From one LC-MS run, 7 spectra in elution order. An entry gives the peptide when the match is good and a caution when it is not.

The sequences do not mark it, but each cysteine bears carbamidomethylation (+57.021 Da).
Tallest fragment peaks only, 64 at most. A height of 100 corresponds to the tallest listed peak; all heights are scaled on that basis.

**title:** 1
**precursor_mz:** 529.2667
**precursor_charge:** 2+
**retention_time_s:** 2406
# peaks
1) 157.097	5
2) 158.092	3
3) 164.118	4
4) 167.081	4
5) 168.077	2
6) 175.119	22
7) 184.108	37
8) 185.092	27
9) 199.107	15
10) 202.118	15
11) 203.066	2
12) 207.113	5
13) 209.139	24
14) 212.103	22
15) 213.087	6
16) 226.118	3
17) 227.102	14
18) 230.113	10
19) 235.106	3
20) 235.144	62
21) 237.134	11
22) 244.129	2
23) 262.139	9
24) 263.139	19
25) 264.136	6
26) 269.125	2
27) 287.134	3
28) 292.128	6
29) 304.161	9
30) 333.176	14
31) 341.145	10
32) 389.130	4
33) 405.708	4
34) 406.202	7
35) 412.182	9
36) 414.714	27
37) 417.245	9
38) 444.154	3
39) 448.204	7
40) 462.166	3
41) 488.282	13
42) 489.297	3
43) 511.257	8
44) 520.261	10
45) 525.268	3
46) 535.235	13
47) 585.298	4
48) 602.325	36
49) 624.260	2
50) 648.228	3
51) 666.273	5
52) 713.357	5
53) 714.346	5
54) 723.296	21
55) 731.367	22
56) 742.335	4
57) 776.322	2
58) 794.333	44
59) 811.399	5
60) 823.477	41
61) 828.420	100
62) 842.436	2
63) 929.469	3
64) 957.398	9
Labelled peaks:
m/z 175.12: y1 +R
m/z 304.16: y2 +E
m/z 417.25: y3 +I
m/z 488.28: y4 +A
m/z 602.33: y5 +N
m/z 731.37: y6 +E
m/z 828.42: y7 +P
m/z 414.71: y7^2
m/z 929.47: y8 +T
m/z 230.11: b2 +QT
m/z 158.09: y1-NH3
m/z 287.13: y2-NH3
m/z 585.30: y5-NH3
m/z 713.36: y6-H2O
m/z 714.35: y6-NH3
m/z 811.40: y7-NH3
m/z 405.71: y7-H2O^2
m/z 406.20: y7-NH3^2
m/z 212.10: b2-H2O
m/z 213.09: b2-NH3
m/z 624.26: b6-NH3
m/z 202.12: a2
m/z 520.26: parent-H2O^2
m/z 199.11: internal-TP
m/z 227.10: internal-PE
m/z 341.15: internal-PEN
m/z 412.18: internal-PENA
m/z 525.27: internal-PENAI
Proposed sequence: QTPENAIER
Estimated confidence: 0.99
Theoretical neutral mass: 1056.5200 Da
From protein: C4-dicarboxylate transport sensor protein DctB (SPO1891, Q5LS77)
Residues the ladder does not order: none

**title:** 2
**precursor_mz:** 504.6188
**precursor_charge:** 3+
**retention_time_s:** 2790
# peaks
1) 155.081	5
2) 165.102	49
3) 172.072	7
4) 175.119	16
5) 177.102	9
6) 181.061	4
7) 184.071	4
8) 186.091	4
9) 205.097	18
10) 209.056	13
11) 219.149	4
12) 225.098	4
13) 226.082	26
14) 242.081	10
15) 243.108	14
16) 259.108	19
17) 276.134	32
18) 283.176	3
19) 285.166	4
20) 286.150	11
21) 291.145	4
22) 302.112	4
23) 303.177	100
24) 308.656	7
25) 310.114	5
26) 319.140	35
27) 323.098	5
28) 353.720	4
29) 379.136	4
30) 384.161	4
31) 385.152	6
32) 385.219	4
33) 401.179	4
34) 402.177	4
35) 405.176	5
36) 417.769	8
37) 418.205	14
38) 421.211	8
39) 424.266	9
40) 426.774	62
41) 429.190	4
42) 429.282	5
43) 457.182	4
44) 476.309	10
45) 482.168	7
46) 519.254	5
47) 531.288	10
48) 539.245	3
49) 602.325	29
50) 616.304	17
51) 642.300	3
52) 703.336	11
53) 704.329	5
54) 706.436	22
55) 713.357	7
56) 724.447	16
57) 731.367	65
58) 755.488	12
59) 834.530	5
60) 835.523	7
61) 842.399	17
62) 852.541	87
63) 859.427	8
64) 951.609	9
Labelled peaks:
m/z 429.28: y4
m/z 755.49: y7 +GIR
m/z 852.54: y8 +P
m/z 426.77: y8^2
m/z 951.61: y9 +V
m/z 476.31: y9^2
m/z 243.11: b2 +NQ
m/z 225.10: b2-H2O
m/z 226.08: b2-NH3
m/z 642.30: b6-H2O
m/z 283.18: internal-PGK
m/z 319.14: internal-NGF
m/z 424.27: internal-PGIR
Proposed sequence: NQNGFVPGIRPGKK
Estimated confidence: 0.90
Theoretical neutral mass: 1510.8368 Da
From protein: Protein translocase subunit SecY (secY, Q5LW37)
Residues the ladder does not order: N1-Q2, N3-F5, G8-R10, P11-K14
Another precursor seems to contribute: FQEALDQR [z=2] - y1 175.12, b2 276.13, y2 303.18, b3 405.18, y3 418.21, y4 531.29, y5 602.33, b6 704.33, y6 731.37, y7 859.43

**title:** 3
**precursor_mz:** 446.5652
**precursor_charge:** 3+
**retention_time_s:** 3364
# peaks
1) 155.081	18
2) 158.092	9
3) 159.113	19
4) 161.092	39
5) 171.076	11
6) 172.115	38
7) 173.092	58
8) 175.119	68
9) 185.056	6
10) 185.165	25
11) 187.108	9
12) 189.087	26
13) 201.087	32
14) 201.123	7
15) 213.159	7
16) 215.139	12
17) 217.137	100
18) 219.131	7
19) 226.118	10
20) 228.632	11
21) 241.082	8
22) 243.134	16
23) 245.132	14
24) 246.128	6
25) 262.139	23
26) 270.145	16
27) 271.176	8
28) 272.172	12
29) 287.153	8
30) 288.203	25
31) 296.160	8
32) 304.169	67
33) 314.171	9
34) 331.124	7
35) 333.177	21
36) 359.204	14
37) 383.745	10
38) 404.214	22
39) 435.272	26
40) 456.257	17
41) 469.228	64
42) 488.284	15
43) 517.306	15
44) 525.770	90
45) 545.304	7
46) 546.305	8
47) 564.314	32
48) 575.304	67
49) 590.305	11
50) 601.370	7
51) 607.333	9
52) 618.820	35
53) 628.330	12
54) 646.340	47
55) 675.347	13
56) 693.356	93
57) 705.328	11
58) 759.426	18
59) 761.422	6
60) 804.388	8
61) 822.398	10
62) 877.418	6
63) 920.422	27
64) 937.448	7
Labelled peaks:
m/z 175.12: y1 +R
m/z 607.33: y4 +FRE
m/z 304.17: y4^2
m/z 937.45: y7 +SQD
m/z 469.23: y7^2
m/z 525.77: y8^2 +I
m/z 575.30: y9^2 +V
m/z 618.82: y10^2 +S
m/z 189.09: b2 +TS
m/z 158.09: y1-NH3
m/z 590.31: y4-NH3
m/z 705.33: y5-NH3
m/z 920.42: y7-NH3
m/z 171.08: b2-H2O
m/z 270.15: b3-H2O
m/z 161.09: a2
m/z 331.12: internal-SQD
Proposed sequence: TSVISQDFRER
Estimated confidence: 0.99
Theoretical neutral mass: 1336.6735 Da
From protein: Dihydroxy-acid dehydratase, putative (SPO2410, Q5LQS8)
Residues the ladder does not order: S5-D7, F8-E10
Another precursor seems to contribute: MIELAADK [z=2] - b2 245.13, y2 262.14, y3 333.18, y4 404.21, y6 646.34, y7 759.43

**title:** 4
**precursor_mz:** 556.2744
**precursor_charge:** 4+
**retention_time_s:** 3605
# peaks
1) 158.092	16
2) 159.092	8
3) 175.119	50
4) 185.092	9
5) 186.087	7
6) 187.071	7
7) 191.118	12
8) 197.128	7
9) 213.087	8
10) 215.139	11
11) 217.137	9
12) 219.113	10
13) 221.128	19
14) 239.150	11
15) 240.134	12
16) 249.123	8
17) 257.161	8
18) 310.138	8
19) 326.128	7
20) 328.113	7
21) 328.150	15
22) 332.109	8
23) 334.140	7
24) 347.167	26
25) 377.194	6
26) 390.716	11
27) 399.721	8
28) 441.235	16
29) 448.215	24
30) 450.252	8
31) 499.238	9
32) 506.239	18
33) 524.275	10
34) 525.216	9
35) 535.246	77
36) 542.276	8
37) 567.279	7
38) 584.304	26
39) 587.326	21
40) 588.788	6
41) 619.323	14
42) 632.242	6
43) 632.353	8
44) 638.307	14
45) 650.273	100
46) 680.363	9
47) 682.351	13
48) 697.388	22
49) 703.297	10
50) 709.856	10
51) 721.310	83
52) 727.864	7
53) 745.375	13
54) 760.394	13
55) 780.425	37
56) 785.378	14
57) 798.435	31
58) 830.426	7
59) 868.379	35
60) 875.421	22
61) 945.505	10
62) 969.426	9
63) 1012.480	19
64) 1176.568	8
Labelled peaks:
m/z 175.12: y1 +R
m/z 587.33: y5
m/z 830.43: y7 +GW
m/z 186.09: b2 +NA
m/z 158.09: a2
m/z 159.09: Imm-W
Proposed sequence: NAEINAAHEAKGDAGWGNQIR
Estimated confidence: 0.60

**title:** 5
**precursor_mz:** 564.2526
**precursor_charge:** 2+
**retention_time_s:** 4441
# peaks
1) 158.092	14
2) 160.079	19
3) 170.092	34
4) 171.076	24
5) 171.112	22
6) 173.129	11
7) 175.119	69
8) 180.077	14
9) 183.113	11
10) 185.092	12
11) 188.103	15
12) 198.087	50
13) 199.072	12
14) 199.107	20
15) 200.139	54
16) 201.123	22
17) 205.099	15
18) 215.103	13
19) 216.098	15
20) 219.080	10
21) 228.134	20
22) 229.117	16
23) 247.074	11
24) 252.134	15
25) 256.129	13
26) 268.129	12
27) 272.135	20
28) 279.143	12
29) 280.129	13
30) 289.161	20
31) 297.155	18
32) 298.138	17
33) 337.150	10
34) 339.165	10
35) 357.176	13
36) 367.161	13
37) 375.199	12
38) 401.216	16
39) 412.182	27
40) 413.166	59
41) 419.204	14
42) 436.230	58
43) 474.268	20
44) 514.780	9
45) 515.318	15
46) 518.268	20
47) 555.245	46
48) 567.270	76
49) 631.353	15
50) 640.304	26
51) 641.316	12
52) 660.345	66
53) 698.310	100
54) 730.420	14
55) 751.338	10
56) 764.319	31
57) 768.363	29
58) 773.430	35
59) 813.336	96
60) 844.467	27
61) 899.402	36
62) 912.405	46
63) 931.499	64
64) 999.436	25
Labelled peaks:
m/z 175.12: y1 +R
m/z 289.16: y2 +N
m/z 436.23: y3 +F
m/z 567.27: y4 +M
m/z 698.31: y5 +M
m/z 813.34: y6 +D
m/z 912.41: y7 +V
m/z 999.44: y8 +S
m/z 216.10: b2 +QS
m/z 158.09: y1-NH3
m/z 272.14: y2-NH3
m/z 419.20: y3-NH3
m/z 198.09: b2-H2O
m/z 199.07: b2-NH3
m/z 297.16: b3-H2O
m/z 298.14: b3-NH3
m/z 412.18: b4-H2O
m/z 413.17: b4-NH3
m/z 188.10: a2
m/z 555.25: parent-H2O^2
m/z 215.10: internal-VD
m/z 219.08: internal-DM-CO
m/z 247.07: internal-DM
Proposed sequence: QSVDMMFNR
Estimated confidence: 0.99
Theoretical neutral mass: 1126.4899 Da
From protein: Glutamate dehydrogenase (SPO1743, Q5LSM4)
Residues the ladder does not order: none
Another precursor seems to contribute: RESEFDPVVISGAGAR [z=3] - y6 518.27, y7 631.35, y8 730.42, b6 764.32

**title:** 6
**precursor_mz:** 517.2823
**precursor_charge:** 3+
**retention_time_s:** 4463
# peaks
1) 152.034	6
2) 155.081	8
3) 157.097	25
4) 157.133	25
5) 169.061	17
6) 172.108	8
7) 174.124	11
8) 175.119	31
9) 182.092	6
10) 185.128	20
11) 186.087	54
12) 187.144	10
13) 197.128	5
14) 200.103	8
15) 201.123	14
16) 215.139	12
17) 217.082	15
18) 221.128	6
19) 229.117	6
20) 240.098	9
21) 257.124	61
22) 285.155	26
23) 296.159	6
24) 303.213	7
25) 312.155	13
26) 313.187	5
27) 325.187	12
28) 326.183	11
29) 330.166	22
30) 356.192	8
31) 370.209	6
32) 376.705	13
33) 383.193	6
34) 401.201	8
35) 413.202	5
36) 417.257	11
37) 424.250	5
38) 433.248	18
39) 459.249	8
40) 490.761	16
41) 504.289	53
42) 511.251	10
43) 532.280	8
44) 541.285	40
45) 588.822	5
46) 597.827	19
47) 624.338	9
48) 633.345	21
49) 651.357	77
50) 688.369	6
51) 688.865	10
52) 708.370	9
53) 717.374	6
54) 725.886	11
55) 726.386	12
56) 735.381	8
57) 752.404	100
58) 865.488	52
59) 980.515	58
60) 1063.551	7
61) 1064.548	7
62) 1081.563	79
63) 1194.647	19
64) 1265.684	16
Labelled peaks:
m/z 175.12: y1 +R
m/z 303.21: y2 +K
m/z 417.26: y3 +N
m/z 504.29: y4 +S
m/z 651.36: y5 +F
m/z 326.18: y5^2
m/z 752.40: y6 +T
m/z 376.71: y6^2
m/z 865.49: y7 +L
m/z 433.25: y7^2
m/z 980.52: y8 +D
m/z 490.76: y8^2
m/z 1081.56: y9 +T
m/z 541.29: y9^2
m/z 1194.65: y10 +L
m/z 597.83: y10^2
m/z 1265.68: y11 +A
m/z 633.35: y11^2
m/z 725.89: y13^2 +GQ
m/z 157.10: b2 +VG
m/z 285.16: b3 +Q
m/z 356.19: b4 +A
m/z 688.37: b13^2
m/z 735.38: y6-NH3
m/z 1063.55: y9-H2O
m/z 532.28: y9-H2O^2
m/z 588.82: y10-H2O^2
m/z 624.34: y11-H2O^2
m/z 688.87: y12-NH3^2
m/z 717.37: y13-NH3^2
m/z 157.13: internal-AL-CO
m/z 172.11: internal-QA-CO
m/z 185.13: internal-AL
m/z 186.09: internal-GQ
m/z 187.14: internal-LT-CO
m/z 197.13: internal-LT-H2O
m/z 200.10: internal-QA
m/z 201.12: internal-DL-CO
m/z 215.14: internal-LT
m/z 217.08: internal-TD
m/z 229.12: internal-DL
m/z 257.12: internal-GQA
m/z 312.16: internal-LTD-H2O
m/z 313.19: internal-QAL
m/z 330.17: internal-LTD
m/z 370.21: internal-GQAL
m/z 401.20: internal-ALTD
m/z 726.39: y13^2 13C
m/z 1064.55: y9-H2O 13C
Proposed sequence: VGQALTDLTFSNKR
Estimated confidence: 0.99
Theoretical neutral mass: 1548.8260 Da
From protein: Large ribosomal subunit protein uL22 (rplV, Q5LW57)
Residues the ladder does not order: none

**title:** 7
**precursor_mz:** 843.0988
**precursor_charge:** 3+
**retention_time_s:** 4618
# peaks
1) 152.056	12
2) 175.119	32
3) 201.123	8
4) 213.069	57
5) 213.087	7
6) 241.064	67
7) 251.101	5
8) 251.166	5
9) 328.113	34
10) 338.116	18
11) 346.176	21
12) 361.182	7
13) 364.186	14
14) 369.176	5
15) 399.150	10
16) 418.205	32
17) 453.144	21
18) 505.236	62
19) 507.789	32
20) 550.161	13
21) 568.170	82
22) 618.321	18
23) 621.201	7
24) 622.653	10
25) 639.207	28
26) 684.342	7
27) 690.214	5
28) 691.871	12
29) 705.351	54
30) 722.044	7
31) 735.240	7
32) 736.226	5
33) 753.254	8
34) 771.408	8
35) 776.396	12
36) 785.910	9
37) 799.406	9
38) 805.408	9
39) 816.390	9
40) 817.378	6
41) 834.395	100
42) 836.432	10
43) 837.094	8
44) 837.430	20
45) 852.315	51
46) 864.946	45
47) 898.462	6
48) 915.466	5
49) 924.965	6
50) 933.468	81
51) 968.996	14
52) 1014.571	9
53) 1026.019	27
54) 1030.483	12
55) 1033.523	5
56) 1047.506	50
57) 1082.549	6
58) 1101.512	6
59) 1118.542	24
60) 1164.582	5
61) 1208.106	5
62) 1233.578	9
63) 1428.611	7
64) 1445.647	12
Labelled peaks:
m/z 175.12: y1 +R
m/z 251.17: y4^2 +AVR
m/z 1014.57: y9
m/z 507.79: y9^2
m/z 691.87: y13^2
m/z 785.91: y15^2 +ST
m/z 836.43: y16^2 +T
m/z 864.95: y17^2 +G
m/z 933.47: y18^2 +H
m/z 969.00: y19^2 +A
m/z 1026.02: y20^2 +N
m/z 1082.55: y21^2 +I
m/z 722.04: y21^3
m/z 776.40: y22^3 +Y
m/z 805.41: y23^3 +S
m/z 201.12: b2 +IS
m/z 364.19: b3 +Y
m/z 799.41: b7
m/z 898.46: y8-NH3
m/z 924.97: y18-NH3^2
m/z 346.18: b3-H2O
m/z 837.09: parent-H2O^3
m/z 837.43: parent-NH3^3
m/z 369.18: internal-PVGD
Proposed sequence: ISYINAHGTSTPVGDVGEVEAVRR
Estimated confidence: 0.99
Theoretical neutral mass: 2526.2827 Da
From protein: 3-oxoacyl-[acyl-carrier-protein] synthase 1 (fabB, Q5LKE1)
Residues the ladder does not order: S10-T11, P12-D15, V16-E20, A21-R23

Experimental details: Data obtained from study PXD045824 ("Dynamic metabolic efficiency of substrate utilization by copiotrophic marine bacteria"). Species in the dataset: Alteromonas macleodii and Ruegeria pomeroyi DSS-3. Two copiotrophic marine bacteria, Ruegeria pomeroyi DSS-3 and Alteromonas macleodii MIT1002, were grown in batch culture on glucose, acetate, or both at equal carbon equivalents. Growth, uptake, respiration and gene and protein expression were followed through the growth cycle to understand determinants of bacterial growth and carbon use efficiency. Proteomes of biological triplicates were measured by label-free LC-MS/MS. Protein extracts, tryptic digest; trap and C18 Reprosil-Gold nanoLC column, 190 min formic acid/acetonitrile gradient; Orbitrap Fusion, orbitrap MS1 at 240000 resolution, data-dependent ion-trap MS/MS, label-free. Conditions of this sample: strain: DSS-3; material: cells; medium: glucose + acetate. Enzyme: trypsin. The instrument was Orbitrap Fusion.